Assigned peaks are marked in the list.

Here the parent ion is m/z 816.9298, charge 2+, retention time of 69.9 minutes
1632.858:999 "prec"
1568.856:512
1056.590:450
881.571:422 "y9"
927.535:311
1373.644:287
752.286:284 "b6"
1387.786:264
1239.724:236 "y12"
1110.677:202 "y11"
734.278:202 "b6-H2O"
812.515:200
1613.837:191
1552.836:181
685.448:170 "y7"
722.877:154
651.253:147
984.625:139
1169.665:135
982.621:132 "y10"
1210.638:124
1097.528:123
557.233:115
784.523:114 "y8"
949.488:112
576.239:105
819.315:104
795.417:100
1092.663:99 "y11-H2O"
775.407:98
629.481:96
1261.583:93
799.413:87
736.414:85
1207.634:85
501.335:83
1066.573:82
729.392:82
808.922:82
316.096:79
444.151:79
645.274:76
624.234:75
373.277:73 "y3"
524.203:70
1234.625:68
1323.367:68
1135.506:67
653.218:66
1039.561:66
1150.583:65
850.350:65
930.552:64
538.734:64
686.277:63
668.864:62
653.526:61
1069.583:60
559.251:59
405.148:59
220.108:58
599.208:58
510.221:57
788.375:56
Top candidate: VM(+15.99)M(+15.99)EQTPVGALALLK
Confidence: 99%
Modifications: oxidation on M2 and oxidation on M3
Elemental formula: C71H125N17O22S2
Error: -10.8 ppm
Share of listed intensity explained: 32%
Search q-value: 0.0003

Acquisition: The proteins were cleaved with trypsin. Acquired on timsTOF Pro.